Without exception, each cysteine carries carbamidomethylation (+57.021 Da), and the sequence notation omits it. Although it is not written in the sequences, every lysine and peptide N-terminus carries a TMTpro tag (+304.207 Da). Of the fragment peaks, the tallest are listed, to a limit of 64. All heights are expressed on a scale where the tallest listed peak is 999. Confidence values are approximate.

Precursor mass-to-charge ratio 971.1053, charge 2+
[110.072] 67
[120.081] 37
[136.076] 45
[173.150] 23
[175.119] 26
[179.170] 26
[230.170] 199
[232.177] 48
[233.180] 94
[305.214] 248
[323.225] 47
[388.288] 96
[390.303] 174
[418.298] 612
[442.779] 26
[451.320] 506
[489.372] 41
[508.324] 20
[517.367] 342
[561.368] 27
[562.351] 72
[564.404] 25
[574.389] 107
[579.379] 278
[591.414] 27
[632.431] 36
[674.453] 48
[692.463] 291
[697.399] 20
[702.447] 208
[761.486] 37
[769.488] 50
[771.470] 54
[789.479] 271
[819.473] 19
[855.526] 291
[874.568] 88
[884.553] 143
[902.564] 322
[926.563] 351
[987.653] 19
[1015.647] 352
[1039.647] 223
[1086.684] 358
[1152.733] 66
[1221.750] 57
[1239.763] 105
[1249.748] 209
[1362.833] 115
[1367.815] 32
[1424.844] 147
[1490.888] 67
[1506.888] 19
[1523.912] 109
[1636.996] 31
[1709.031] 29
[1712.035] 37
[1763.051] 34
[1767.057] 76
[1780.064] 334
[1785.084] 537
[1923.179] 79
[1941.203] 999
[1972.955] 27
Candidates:
* LVGQSIIAYLQK: 0.99
Modifications: only the fixed ones; Formula: C78[13C]14H155N17[15N]4O23; Calculated mass: 1940.1956 Da; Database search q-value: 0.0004; Precursor neutral mass: 1940.196 Da
Annotated peaks: 451.320 -> y1; 579.379 -> y2; 692.463 -> y3; 855.526 -> y4; 926.563 -> y5; 1039.647 -> y6; 1152.733 -> y7; 1239.763 -> y8; 1367.815 -> y9; 1424.844 -> y10; 1523.912 -> y11; 418.298 -> b1; 517.367 -> b2; 574.389 -> b3; 702.447 -> b4; 789.479 -> b5; 902.564 -> b6; 1015.647 -> b7; 1086.684 -> b8; 1249.748 -> b9; 1362.833 -> b10; 1490.888 -> b11; 561.368 -> y2-H2O; 562.351 -> y2-NH3; 674.453 -> y3-H2O; 1221.750 -> y8-H2O; 1506.888 -> y11-NH3; 771.470 -> b5-H2O; 884.553 -> b6-H2O; 390.303 -> a1; 489.372 -> a2; 761.486 -> a5; 874.568 -> a6; 987.653 -> a7; 1941.203 -> prec; 136.076 -> immonium Y; 305.214 -> cleaved tag

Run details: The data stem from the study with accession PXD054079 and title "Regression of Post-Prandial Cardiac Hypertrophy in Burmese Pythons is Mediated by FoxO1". The sample was obtained from Python bivittatus. Recorded for this sample: material: heart ventricle tissue; mixed: pooled feeding timepoints (TMT multiplex). Proteolytic enzyme: trypsin. Instrument = Q Exactive HF-X. Fragment peaks have been charge-reduced to 1+ wherever their charge could be determined.